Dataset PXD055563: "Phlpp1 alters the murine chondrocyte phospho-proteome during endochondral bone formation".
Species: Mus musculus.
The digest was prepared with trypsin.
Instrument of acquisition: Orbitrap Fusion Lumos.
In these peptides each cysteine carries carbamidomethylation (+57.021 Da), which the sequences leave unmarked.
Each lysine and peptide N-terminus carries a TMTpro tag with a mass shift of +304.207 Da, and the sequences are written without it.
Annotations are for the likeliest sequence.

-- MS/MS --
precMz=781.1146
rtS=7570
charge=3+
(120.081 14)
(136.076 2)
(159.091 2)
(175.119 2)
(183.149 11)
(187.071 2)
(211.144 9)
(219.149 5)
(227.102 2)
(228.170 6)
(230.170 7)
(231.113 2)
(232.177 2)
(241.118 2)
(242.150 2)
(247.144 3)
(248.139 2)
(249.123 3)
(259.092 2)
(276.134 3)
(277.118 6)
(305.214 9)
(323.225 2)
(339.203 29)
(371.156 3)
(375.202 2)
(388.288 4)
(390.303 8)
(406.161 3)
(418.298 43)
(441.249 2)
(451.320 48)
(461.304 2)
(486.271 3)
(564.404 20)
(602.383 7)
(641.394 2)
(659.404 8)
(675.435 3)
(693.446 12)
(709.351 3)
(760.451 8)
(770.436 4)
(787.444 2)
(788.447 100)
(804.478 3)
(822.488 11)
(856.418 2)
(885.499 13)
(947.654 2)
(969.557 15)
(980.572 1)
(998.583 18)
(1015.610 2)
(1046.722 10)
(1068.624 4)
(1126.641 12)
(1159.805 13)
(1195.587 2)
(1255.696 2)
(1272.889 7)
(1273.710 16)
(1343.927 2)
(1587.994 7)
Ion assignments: 120.081 -> imm. F; 183.149 -> int(PL-CO); 187.071 -> int(GE); 211.144 -> int(PL); 219.149 -> int(FV-CO); 227.102 -> int(EP); 242.150 -> int(LQ); 247.144 -> int(FV); 248.139 -> int(QF-CO); 249.123 -> int(FE-CO); 259.092 -> int(EE); 276.134 -> int(QF); 277.118 -> int(FE); 305.214 -> intact tag; 339.203 -> int(PLQ); 371.156 -> int(PSGE); 375.202 -> int(QFV); 390.303 -> a1; 406.161 -> int(FEE); 418.298 -> b1; 451.320 -> y1; 486.271 -> int(PLQF); 564.404 -> y2; 602.383 -> b3; 641.394 -> b4-H2O; 659.404 -> b4; 675.435 -> y3-H2O; 693.446 -> y3; 760.451 -> a5; 770.436 -> b5-H2O; 788.447 -> b5; 804.478 -> y4-H2O; 822.488 -> y4; 885.499 -> b6; 969.557 -> y5; 980.572 -> b7-H2O; 998.583 -> b7; 1068.624 -> y6; 1126.641 -> b8; 1255.696 -> b9-H2O; 1273.710 -> b9
Proposed sequence: LPSGEPLQFVFEEIK, confident, 99%
Mods: only the fixed ones
Elemental formula: C98[13C]14H175N19[15N]4O30
Calculated mass: 2340.3226 Da
Cleavages seen: 13 of 14
Source protein: Selenoprotein N (Selenon, D3Z2R5)
Taxon: Mus musculus
Residues the ladder does not order: P2-S3